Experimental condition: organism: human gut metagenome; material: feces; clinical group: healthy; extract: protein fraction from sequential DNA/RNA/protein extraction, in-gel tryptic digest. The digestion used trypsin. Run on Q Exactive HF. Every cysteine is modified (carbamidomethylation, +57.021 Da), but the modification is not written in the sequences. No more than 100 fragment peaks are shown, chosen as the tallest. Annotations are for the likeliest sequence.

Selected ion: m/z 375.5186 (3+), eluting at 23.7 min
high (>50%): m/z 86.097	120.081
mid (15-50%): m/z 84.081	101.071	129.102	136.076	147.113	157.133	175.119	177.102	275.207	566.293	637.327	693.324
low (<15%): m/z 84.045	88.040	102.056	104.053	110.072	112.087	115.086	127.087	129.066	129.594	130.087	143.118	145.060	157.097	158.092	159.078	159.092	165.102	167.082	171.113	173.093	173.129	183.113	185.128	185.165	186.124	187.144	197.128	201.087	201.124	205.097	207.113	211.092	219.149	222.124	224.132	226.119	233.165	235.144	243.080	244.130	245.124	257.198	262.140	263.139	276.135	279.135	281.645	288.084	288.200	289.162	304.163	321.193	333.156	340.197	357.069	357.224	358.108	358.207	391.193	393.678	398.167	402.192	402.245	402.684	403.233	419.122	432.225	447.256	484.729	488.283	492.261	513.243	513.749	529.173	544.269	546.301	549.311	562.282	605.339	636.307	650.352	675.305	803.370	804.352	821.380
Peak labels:
mz,ion
147.11,y1 +K
275.21,y2 +K
447.26,y4 +GD
224.13,y4^2
562.28,y5 +D
281.65,y5^2
693.32,y6 +M
821.38,y7 +Q
484.73,y8^2 +F
513.24,y9^2 +G
157.10,b2 +VG
304.16,b3 +F
432.23,b4 +Q
130.09,y1-NH3
257.20,y2-H2O
129.59,y2-NH3^2
544.27,y5-H2O
803.37,y7-H2O
804.35,y7-NH3
402.19,y7-H2O^2
402.68,y7-NH3^2
129.10,a2
288.08,internal-DGD
333.16,internal-GFQ
419.12,internal-MDGD
84.05,Imm-Q-NH3
84.08,Imm-K-NH3
88.04,Imm-D
101.07,Imm-Q
104.05,Imm-M
120.08,Imm-F
513.75,y9^2 iso1
Putative peptide: VGFQMDGDKK (prob. 99%)
PTMs: none
Theoretical neutral mass: 1123.5332 Da
Explained intensity: 40%
Precursor neutral mass: 1123.534 Da
Residues whose order the peaks leave open: G7-D8